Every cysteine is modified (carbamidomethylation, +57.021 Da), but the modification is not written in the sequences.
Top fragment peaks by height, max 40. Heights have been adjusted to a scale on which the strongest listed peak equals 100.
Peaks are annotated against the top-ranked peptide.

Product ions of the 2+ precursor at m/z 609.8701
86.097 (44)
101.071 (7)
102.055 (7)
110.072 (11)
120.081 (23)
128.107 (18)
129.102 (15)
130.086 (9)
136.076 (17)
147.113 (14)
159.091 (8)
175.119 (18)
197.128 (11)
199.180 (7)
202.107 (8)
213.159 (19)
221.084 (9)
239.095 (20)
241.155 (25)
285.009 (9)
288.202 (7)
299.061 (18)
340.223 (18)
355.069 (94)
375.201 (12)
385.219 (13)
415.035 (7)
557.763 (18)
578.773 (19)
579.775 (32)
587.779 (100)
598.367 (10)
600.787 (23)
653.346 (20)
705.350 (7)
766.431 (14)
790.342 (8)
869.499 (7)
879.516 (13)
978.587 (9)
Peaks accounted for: 175.119 = y1+, 653.346 = y7+, 766.431 = y8+, 879.516 = y9+, 978.587 = y10+, 241.155 = b2+, 340.223 = b3+, 213.159 = a2+, 86.097 = imm L/I, 110.072 = imm H
Suggested sequence: [+26.0157]-TLVLLGAHGVGR
How sure: very low

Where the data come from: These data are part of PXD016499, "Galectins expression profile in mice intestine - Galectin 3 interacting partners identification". Species: Mus musculus. Sample details: strain: C57BL/6; material: jejunum enterocytes. Digested with trypsin. Fragmentation: HCD.